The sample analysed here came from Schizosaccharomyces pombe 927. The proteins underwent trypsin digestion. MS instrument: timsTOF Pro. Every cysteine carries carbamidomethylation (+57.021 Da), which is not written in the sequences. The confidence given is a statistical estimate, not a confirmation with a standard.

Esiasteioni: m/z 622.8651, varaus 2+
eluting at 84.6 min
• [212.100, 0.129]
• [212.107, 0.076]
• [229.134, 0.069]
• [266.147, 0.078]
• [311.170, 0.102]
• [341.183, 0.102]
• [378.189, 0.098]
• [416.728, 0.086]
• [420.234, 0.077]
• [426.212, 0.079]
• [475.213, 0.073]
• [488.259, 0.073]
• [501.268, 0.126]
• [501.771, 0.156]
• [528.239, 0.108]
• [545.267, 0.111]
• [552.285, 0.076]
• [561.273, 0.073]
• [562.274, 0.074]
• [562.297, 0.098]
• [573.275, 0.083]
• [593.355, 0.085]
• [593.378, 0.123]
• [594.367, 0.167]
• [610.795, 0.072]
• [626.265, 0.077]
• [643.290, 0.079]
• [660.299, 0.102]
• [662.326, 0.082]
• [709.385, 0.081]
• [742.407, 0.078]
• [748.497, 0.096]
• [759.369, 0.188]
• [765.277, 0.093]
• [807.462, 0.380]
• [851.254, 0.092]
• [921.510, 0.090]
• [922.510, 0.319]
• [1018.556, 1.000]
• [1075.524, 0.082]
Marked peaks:
* 593.355 = y5
* 807.462 = y7
* 921.510 = y8
* 1018.556 = y9
* 501.268 = y9-NH3(2+)
* 311.170 = internal PNV
* 660.299 = internal PNVDFS
* 501.771 = y9-NH3(2+) M+1
Rank 1: LIPNVDFSVLK (fairly confident, 90%)
Precursor error: -1.6 ppm | Explained intensity: 39% | Backbone bonds with an ion: 4 of 10 | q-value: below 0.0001 | Source protein: Probable aminomethyltransferase, mitochondrial (gcv1, O14110) | Taxon: Schizosaccharomyces pombe | Observed mass: 1243.716 Da | Order not shown by the fragments: V5-D6, F7-K11